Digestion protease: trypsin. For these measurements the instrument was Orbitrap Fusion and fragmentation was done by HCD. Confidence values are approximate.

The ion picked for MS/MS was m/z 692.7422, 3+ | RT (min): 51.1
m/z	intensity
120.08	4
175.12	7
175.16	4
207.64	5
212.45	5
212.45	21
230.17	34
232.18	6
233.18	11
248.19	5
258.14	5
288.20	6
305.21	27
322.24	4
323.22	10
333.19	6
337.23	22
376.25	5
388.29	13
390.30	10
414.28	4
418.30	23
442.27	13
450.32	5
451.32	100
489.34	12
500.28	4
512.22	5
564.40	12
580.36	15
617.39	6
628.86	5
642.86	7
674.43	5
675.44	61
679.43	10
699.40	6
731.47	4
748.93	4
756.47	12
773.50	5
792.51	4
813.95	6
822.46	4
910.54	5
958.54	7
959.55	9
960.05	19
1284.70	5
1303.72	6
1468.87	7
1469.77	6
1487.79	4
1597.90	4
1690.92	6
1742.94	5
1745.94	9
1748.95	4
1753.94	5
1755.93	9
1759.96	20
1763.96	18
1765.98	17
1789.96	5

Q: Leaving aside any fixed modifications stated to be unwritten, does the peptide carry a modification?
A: Yes. Reportable: a TMTpro tag on the N-terminus and a TMTpro tag on K13.

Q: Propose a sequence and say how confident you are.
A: (tmtpro)-IAQRPGPMELVEK(tmtpro)
Probability: 99%

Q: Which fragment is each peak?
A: 305.21: tag ion | 390.30: a1 | 418.30: b1 | 451.32: y1 | 489.34: b2 | 512.22: internal PGPME | 580.36: y2 | 617.39: b3 | 642.86: b9++ | 679.43: y3 | 699.40: b10++ | 748.93: b11++ | 756.47: b4-NH3 | 773.50: b4 | 792.51: y4 | 910.54: b6-NH3 | 1284.70: b9 | 1303.72: y9

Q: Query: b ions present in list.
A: b1, b2, b3, b4, b9, b10 and b11.

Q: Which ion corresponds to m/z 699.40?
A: m/z 699.40, ion b10++, the first 10 residues (IAQRPGPMEL), charge 2+.

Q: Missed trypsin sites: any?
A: Count: 0.